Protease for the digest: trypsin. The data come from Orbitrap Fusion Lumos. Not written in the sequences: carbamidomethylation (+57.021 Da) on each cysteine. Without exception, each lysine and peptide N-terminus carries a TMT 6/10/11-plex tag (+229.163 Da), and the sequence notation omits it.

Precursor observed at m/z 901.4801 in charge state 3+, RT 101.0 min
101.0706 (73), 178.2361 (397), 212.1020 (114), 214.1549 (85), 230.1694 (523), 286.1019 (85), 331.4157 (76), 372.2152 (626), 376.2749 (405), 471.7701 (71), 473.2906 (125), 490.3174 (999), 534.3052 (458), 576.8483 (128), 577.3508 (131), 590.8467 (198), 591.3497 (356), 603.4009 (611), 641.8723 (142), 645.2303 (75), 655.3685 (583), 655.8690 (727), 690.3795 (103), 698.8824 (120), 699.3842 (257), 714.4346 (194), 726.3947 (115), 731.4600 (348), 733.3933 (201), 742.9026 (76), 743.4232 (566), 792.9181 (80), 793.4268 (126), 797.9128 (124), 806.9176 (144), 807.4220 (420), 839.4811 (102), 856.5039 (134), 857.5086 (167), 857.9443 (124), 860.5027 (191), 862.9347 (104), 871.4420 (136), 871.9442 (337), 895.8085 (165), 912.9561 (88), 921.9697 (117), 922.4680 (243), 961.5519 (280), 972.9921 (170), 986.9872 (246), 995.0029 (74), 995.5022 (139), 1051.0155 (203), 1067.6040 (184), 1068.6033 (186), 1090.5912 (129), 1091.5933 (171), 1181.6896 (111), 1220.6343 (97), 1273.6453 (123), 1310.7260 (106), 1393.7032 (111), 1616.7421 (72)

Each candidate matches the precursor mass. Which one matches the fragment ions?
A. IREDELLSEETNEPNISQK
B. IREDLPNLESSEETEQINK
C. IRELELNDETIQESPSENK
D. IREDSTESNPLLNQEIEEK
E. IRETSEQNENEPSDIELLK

Chosen: B (IREDLPNLESSEETEQINK).

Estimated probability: 99%
Peak labels: 490.3174 [y2]; 655.8690 [b9²⁺ M+1]; 372.2152 [b4²⁺]; 603.4009 [y3]; 655.3685 [b9²⁺]; 743.4232 [b4]; 230.1694 [tag ion]; 534.3052 [b7²⁺]; 376.2749 [y1]; 731.4600 [y4]; 961.5519 [y6]; 922.4680 [b14²⁺ M+1]; 733.3933 [b11-H2O²⁺]; 590.8467 [b8²⁺]; 714.4346 [y4-NH3]; 860.5027 [y5]; 1068.6033 [b7 M+1]; 1067.6040 [b7]; 1091.5933 [y7 M+1]; 895.8085 [parent-NH3³⁺]; 806.9176 [b12²⁺]; 871.4420 [b13²⁺]; 856.5039 [b5]; 1090.5912 [y7]; 473.2906 [y2-NH3]; 797.9128 [b12-H2O²⁺]; 698.8824 [b10²⁺]; 921.9697 [b14²⁺]; 726.3947 [b4-NH3]; 212.1020 [int(PN)]; 1393.7032 [y10]; 862.9347 [b13-NH3²⁺]; 839.4811 [b5-NH3]; 912.9561 [b14-H2O²⁺]; 101.0706 [imm Q]